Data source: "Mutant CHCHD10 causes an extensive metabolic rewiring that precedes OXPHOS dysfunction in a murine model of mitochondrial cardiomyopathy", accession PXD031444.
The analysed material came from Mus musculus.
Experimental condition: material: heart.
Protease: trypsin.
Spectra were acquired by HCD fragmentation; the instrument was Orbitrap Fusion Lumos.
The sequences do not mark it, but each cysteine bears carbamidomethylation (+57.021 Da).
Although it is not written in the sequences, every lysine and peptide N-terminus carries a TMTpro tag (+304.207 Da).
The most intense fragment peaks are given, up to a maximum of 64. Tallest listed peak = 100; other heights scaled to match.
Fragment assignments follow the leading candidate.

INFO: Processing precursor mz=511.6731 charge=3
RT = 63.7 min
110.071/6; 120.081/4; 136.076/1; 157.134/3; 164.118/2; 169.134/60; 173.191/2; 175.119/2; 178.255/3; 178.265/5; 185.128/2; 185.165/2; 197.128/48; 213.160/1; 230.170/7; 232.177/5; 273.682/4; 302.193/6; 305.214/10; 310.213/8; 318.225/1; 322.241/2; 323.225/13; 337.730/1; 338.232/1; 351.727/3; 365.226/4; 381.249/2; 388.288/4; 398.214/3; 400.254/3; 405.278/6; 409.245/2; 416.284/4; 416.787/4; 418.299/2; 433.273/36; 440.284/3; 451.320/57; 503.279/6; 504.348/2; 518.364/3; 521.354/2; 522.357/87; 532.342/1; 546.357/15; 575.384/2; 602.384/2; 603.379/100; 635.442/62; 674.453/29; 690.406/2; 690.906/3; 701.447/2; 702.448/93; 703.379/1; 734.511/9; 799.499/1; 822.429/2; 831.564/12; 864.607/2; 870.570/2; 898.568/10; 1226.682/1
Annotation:
ion	m/z
y1	451.320
y2	522.357
y3	635.442
y3(2+)	318.225
y4	734.511
y5	831.564
y5(2+)	416.284
b1	433.273
b2	546.357
b3	603.379
b4	702.448
b5	799.499
b6	898.568
y2-18	504.348
a1	405.278
a2	518.364
a3	575.384
a4	674.453
a6	870.570
int(IA-28)	157.134
int(VP-28)	169.134
int(IA)	185.128
int(VI-28)	185.165
int(VP)	197.128
int(VI)	213.160
int(PVI)	310.213
int(PVIA)	381.249
whole tag	305.214
y5(2+) iso1	416.787
Match: QLGVPVIAK
Probability: 99%
Monoisotopic mass: 1531.9947 Da; Share of listed intensity explained: 86%; Taxon: Mus musculus